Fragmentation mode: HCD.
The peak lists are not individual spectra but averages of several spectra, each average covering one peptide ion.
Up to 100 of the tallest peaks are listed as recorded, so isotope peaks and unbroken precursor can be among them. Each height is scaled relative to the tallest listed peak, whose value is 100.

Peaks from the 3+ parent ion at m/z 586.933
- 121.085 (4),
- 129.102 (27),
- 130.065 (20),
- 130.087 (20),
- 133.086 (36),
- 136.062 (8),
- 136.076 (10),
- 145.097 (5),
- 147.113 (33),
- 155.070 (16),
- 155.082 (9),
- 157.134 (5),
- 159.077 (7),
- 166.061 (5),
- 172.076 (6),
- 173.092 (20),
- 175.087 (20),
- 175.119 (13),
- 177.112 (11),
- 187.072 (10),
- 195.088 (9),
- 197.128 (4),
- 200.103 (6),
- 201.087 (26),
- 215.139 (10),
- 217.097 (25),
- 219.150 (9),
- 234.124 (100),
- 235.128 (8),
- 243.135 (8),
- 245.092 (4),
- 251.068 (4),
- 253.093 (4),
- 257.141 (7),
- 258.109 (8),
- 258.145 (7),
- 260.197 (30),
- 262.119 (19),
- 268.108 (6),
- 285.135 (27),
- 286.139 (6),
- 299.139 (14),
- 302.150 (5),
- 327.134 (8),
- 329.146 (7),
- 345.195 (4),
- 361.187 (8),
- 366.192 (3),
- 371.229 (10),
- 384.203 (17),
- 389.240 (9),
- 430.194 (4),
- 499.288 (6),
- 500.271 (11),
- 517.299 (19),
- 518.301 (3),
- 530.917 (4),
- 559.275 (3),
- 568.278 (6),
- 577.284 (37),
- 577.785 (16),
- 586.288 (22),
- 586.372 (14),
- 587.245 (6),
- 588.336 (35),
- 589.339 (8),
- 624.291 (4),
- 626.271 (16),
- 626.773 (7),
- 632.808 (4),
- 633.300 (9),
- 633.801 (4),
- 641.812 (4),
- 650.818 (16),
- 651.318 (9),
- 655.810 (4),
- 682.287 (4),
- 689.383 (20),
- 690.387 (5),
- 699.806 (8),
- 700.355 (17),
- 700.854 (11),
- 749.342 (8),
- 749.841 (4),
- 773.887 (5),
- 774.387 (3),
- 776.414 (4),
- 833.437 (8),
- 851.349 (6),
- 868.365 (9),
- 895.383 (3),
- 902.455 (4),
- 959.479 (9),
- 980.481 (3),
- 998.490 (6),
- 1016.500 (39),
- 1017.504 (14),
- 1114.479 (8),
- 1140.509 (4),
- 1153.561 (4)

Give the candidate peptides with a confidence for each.
NFVFHGGS[+79.9663]GSTAQEIK, near certain, 98%

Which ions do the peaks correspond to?
147.113 [y1], 260.197 [y2], 389.240 [y3], 517.299 [y4], 689.383 [y6], 345.195 [y6 2+], 776.414 [y7], 833.437 [y8], 1114.479 [y11], 626.271 [y12 2+], 699.806 [y13 2+], 749.342 [y14 2+], 262.119 [b2], 361.187 [b3], 129.102 [y1-H2O], 130.087 [y1-NH3], 371.229 [y3-H2O], 499.288 [y4-H2O], 500.271 [y4-NH3], 902.455 [y9-H3PO4], 959.479 [y10-H3PO4], 1016.500 [y11-H3PO4], 1153.561 [y12-H3PO4], 577.284 [y12-H3PO4 2+], 650.818 [y13-H3PO4 2+], 700.355 [y14-H3PO4 2+], 773.887 [y15-H3PO4 2+], 245.092 [b2-NH3], 234.124 [a2], 145.097 [int(TA-CO)], 155.082 [int(TA-H2O)], 173.092 [int(TA)], 195.088 [int(HG)], 200.103 [int(AQ)], 215.139 [int(EI-CO)], 243.135 [int(EI)], 257.141 [int(FH-CO)], 258.109 [int(QE)], 285.135 [int(FH)], 329.146 [int(AQE)], 384.203 [int(VFH)], 430.194 [int(TAQE)], 235.128 [a2 M+1], 286.139 [int(FH) M+1], 518.301 [y4 M+1], 577.785 [y12-H3PO4 2+ M+1], 626.773 [y12 2+ M+1], 651.318 [y13-H3PO4 2+ M+1], 690.387 [y6 M+1], 700.854 [y14-H3PO4 2+ M+1], 749.841 [y14 2+ M+1], 774.387 [y15-H3PO4 2+ M+1], 1017.504 [y11-H3PO4 M+1]

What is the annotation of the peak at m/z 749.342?
m/z 749.342 is identified as y14 2+, representing the last 14 residues (VFHGGSGSTAQEIK), charge 2+.

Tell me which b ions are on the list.
b2 and b3.

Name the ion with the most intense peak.
That's a2 at m/z 234.124, in other words the first 2 residues (NF), charge 1+, minus CO.